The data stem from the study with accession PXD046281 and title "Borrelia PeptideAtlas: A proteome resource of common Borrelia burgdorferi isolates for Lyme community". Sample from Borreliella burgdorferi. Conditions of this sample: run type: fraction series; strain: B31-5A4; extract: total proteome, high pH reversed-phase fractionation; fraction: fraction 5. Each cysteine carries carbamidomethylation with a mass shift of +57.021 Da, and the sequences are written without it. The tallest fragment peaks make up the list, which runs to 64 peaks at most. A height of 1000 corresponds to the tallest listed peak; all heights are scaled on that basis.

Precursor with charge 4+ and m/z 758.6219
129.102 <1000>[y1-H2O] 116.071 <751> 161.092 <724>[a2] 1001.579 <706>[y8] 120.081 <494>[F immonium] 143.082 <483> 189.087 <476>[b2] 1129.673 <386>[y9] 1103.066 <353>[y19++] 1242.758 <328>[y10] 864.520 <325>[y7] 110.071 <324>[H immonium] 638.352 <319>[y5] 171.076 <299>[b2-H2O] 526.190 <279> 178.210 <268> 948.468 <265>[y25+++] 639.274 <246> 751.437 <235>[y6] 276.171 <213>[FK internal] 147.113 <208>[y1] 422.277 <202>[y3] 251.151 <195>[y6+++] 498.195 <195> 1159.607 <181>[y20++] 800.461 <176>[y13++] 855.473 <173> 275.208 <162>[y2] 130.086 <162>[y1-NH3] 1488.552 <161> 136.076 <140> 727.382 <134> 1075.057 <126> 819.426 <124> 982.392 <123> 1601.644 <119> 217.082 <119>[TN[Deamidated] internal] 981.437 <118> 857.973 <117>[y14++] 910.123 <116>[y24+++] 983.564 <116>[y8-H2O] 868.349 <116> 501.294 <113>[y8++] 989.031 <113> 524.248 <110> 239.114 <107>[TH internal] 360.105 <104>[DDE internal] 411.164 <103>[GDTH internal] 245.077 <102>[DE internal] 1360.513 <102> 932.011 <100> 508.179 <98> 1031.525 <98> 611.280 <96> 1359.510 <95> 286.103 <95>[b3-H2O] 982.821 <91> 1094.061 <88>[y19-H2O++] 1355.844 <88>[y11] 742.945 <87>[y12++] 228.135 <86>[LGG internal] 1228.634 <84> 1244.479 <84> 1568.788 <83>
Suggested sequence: STN[Deamidated]GDTHLGGDNFDDEIIKHLISEFKK
Confidence in the match: fairly confident, 95%
Modified residues: deamidation on N3
Calculated monoisotopic mass: 3030.4571 Da
Precursor mass error: +0.5 ppm
Cleavages seen: 17 of 26
Measured neutral mass: 3030.458 Da
Residues whose order the peaks leave open: S1-T2, G4-H7, G9-F13, S23-E24